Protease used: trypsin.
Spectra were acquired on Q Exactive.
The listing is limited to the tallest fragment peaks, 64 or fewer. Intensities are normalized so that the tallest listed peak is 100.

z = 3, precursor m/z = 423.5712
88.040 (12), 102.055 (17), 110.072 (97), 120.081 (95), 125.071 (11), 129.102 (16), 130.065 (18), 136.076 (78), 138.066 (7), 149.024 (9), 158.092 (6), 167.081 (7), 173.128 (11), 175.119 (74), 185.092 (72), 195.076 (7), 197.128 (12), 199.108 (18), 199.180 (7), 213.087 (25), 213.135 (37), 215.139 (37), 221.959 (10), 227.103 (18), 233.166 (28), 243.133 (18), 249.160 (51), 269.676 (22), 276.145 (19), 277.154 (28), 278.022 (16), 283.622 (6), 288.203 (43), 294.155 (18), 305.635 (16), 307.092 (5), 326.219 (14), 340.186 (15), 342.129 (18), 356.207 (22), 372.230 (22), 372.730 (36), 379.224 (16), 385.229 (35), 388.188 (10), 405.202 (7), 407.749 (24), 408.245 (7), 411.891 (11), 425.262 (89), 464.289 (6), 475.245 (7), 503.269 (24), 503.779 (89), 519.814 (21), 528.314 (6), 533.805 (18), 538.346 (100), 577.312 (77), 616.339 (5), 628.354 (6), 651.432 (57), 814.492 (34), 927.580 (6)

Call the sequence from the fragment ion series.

The precursor ion (m/z 423.5712, charge 3+) has a neutral mass of 1267.692 Da.

Reading from the C-terminal end, the y series starts at water plus a proton (19.018):
y1 175.119: +156.101 = R
y2 288.203: +113.084 = L/I
y3 425.262: +137.059 = H
y4 538.346: +113.084 = L/I
y5 651.432: +113.086 = L/I
y6 814.492: +163.060 = Y
y7 927.580: +113.088 = L/I
Delta (MH+ - last y): 341.12 = a gap, not read here

b series, read from the N-terminus, beginning at a proton (1.007):
b2 213.087: +212.080 = a gap (could be D + P, in either order)
b3 342.129: +129.042 = E

Result: [212.080]ELYLLHLR, incomplete where a mass is shown. Each L may be isoleucine.

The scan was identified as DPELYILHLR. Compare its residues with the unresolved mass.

212.080 = DP (calculated 212.080)
The whole peptide comes to 1267.692 Da, against 1267.692 measured.

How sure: 99%
Interpreted peaks:
  175.119 y1
  288.203 y2
  425.262 y3
  213.135 y3(2+)
  538.346 y4
  269.676 y4(2+)
  651.432 y5
  326.219 y5(2+)
  814.492 y6
  407.749 y6(2+)
  927.580 y7
  464.289 y7(2+)
  385.229 y9(3+)
  213.087 b2
  342.129 b3
  158.092 y1-NH3
  519.814 y8-H2O(2+)
  195.076 b2-H2O
  88.040 a1
  185.092 a2
  199.108 int. PE-CO
  215.139 int. EL-CO
  227.103 int. PE
  243.133 int. EL
  249.160 int. LY-CO
  277.154 int. LY
  340.186 int. PEL
  616.339 int. PELYI
  102.055 E immonium
  110.072 H immonium
  136.076 Y immonium